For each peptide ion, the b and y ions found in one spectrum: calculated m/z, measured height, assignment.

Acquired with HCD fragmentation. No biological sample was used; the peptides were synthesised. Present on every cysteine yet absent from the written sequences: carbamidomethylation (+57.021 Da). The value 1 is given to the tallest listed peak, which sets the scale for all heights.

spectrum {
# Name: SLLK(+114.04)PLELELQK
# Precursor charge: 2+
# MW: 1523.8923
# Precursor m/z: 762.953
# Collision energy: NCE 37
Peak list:
147.113 (0.180) [y1] 201.123 (0.470) [b2] 275.171 (0.060) [y2] 314.207 (0.070) [b3] 388.255 (0.130) [y3] 517.298 (0.140) [y4] 556.345 (0.060) [b4] 606.353 (0.080) [y9^2+] 630.382 (0.170) [y5] 759.425 (0.090) [y6]
872.509 (0.090) [y7] 969.562 (1.000) [y8] 1211.699 (0.070) [y9] 1324.783 (0.060) [y10]
}

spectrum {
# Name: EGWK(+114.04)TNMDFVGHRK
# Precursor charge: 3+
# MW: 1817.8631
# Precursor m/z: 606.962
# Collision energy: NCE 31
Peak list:
147.113 (0.100) [y1] 187.071 (0.040) [b2] 220.640 (0.030) [y3^2+] 249.151 (0.090) [y4^2+] 298.685 (0.120) [y5^2+] 303.214 (0.050) [y2] 372.219 (0.240) [y6^2+] 429.733 (0.100) [y7^2+] 440.273 (0.120) [y3] 495.253 (0.100) [y8^2+]
497.294 (1.000) [y4] 552.274 (0.250) [y9^2+] 596.363 (0.450) [y5] 602.798 (0.890) [y10^2+] 723.867 (0.520) [y11^2+] 743.431 (0.370) [y6] 816.907 (0.060) [y12^2+] 830.379 (0.040) [b6] 836.886 (0.030) [b13^2+] 845.418 (0.090) [y13^2+]
858.458 (0.300) [y7] 989.499 (0.080) [y8] 1103.542 (0.050) [y9] 1204.589 (0.040) [y10] 1223.515 (0.040) [b9]
}

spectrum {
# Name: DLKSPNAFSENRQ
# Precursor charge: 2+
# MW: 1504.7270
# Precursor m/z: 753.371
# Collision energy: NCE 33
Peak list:
147.076 (0.040) [y1] 229.118 (0.080) [b2] 303.178 (0.030) [y2] 357.213 (0.210) [b3] 417.220 (0.180) [y3] 444.245 (0.610) [b4] 531.752 (0.160) [y9^2+] 546.263 (0.050) [y4] 575.268 (0.060) [y10^2+] 633.295 (0.210) [y5]
639.315 (0.210) [y11^2+] 680.336 (0.010) [b12^2+] 695.857 (0.060) [y12^2+] 726.378 (0.010) [b7] 780.363 (0.200) [y6] 851.401 (0.140) [y7] 965.444 (0.100) [y8] 1062.496 (1.000) [y9] 1149.528 (0.550) [y10] 1277.623 (0.030) [y11]
}

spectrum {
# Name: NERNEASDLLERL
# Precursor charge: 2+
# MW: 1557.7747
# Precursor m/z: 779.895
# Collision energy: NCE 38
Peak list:
244.093 (0.200) [b2] 288.203 (0.330) [y2] 400.194 (0.230) [b3] 417.246 (0.090) [y3] 458.691 (0.130) [b8^2+] 514.237 (0.050) [b4] 530.330 (0.380) [y4] 643.279 (0.190) [b5] 643.414 (0.660) [y5] 658.352 (0.220) [y11^2+]
714.347 (0.180) [b12^2+] 758.441 (0.090) [y6] 801.349 (0.080) [b7] 845.473 (0.180) [y7] 916.375 (1.000) [b8] 1029.460 (0.300) [b9] 1045.552 (0.090) [y9] 1142.544 (0.200) [b10] 1159.595 (0.230) [y10] 1271.586 (0.090) [b11]
}

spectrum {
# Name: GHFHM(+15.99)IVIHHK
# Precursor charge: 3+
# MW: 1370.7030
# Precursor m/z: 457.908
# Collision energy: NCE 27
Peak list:
147.113 (0.370) [y1] 195.088 (1.000) [b2] 211.119 (0.030) [y3^2+] 240.111 (0.180) [b4^2+] 267.661 (0.060) [y4^2+] 284.172 (0.660) [y2] 313.629 (0.890) [b5^2+] 317.195 (0.090) [y5^2+] 342.156 (0.270) [b3] 370.171 (0.680) [b6^2+]
373.737 (0.050) [y6^2+] 419.705 (0.370) [b7^2+] 421.231 (0.440) [y3] 447.255 (0.180) [y7^2+] 479.215 (0.410) [b4] 515.784 (0.260) [y8^2+] 534.315 (0.810) [y4] 544.777 (0.180) [b9^2+] 589.319 (0.800) [y9^2+] 613.306 (0.120) [b10^2+]
633.383 (0.790) [y5] 739.334 (0.260) [b6] 746.467 (0.320) [y6] 838.403 (0.140) [b7] 893.503 (0.150) [y7] 951.487 (0.240) [b8] 1088.546 (0.130) [b9]
}

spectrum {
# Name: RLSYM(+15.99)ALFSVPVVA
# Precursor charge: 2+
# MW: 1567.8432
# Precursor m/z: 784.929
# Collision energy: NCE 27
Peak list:
189.123 (0.160) [y2] 385.245 (0.610) [y4] 426.226 (0.110) [b7^2+] 484.313 (0.030) [y5] 499.760 (0.080) [b8^2+] 543.276 (0.070) [b9^2+] 592.810 (0.030) [b10^2+] 641.337 (0.080) [b11^2+] 690.871 (0.020) [b12^2+] 738.360 (0.050) [b6]
851.444 (0.110) [b7] 998.513 (0.090) [b8] 1085.545 (0.080) [b9] 1184.613 (1.000) [b10] 1380.734 (0.110) [b12]
}

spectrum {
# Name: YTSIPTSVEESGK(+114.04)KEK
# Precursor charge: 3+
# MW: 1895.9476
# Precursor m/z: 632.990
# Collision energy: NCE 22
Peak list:
265.118 (0.180) [b2] 352.150 (0.030) [b3] 465.234 (0.030) [b4] 617.817 (0.010) [y10^2+] 668.341 (0.020) [y11^2+] 716.868 (1.000) [y12^2+] 773.410 (0.080) [y13^2+] 816.926 (0.680) [y14^2+] 867.449 (0.130) [y15^2+]
}

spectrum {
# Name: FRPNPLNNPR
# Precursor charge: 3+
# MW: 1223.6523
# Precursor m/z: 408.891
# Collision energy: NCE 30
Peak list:
175.119 (0.090) [y1] 258.140 (0.060) [b4^2+] 272.172 (0.090) [y2] 304.177 (0.040) [b2] 306.666 (0.090) [b5^2+] 307.174 (0.020) [y5^2+] 386.215 (0.060) [y3] 401.230 (0.020) [b3] 500.258 (0.830) [y4] 515.273 (1.000) [b4]
613.342 (0.070) [y5] 710.394 (0.030) [y6]
}

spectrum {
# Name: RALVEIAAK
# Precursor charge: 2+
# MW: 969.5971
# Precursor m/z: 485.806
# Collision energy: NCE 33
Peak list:
147.113 (0.490) [y1] 218.150 (0.440) [y2] 285.174 (0.060) [b5^2+] 289.187 (0.200) [y3] 341.230 (0.030) [b3] 341.716 (0.070) [b6^2+] 377.235 (0.050) [b7^2+] 402.271 (0.090) [y4] 440.298 (0.110) [b4] 531.314 (0.020) [y5]
569.341 (1.000) [b5] 630.382 (0.010) [y6] 682.425 (0.640) [b6] 743.466 (0.010) [y7] 753.462 (0.740) [b7] 814.503 (0.020) [y8] 824.499 (0.440) [b8]
}

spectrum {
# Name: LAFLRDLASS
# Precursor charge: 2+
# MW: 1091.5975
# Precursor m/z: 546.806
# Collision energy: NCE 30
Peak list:
106.050 (0.400) [y1] 185.128 (0.610) [b2] 193.082 (0.850) [y2] 264.119 (0.030) [y3] 332.197 (0.130) [b3] 358.708 (0.070) [b6^2+] 415.250 (0.060) [b7^2+] 454.745 (0.050) [y8^2+] 494.285 (0.040) [b9^2+] 601.382 (0.050) [b5]
648.331 (0.180) [y6] 716.409 (0.350) [b6] 761.415 (0.300) [y7] 829.493 (0.330) [b7] 900.530 (1.000) [b8] 908.484 (0.980) [y8] 979.521 (0.330) [y9] 987.562 (0.180) [b9]
}

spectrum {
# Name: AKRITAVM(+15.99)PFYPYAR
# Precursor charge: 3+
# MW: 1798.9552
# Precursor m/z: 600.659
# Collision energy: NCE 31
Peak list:
175.119 (0.070) [y1] 246.156 (0.010) [y2] 253.640 (0.050) [y4^2+] 321.208 (0.020) [b6^2+] 335.171 (0.020) [y5^2+] 356.240 (0.020) [b3] 370.742 (0.160) [b7^2+] 409.219 (0.030) [y3] 444.260 (0.210) [b8^2+] 457.232 (0.150) [y7^2+]
492.787 (0.060) [b9^2+] 506.272 (0.560) [y4] 530.750 (0.040) [y8^2+] 566.321 (0.080) [b10^2+] 570.372 (0.030) [b5] 641.409 (0.100) [b6] 647.852 (0.020) [b11^2+] 669.336 (0.410) [y5] 740.478 (0.240) [b7] 816.404 (0.140) [y6]
887.513 (0.210) [b8] 913.457 (1.000) [y7] 1060.492 (0.020) [y8]
}

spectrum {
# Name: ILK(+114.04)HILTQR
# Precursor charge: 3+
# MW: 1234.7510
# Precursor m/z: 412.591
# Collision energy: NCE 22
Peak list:
175.119 (0.020) [y1] 227.175 (0.120) [b2] 259.158 (0.020) [y4^2+] 303.178 (0.020) [y2] 303.690 (0.050) [b4^2+] 315.700 (0.040) [y5^2+] 360.232 (0.090) [b5^2+] 384.230 (0.070) [y6^2+] 404.225 (0.290) [y3] 416.774 (0.090) [b6^2+]
505.299 (1.000) [y7^2+] 517.309 (0.310) [y4] 561.841 (0.940) [y8^2+] 606.372 (0.160) [b4] 630.393 (0.090) [y5] 719.456 (0.040) [b5] 767.452 (0.070) [y6]
}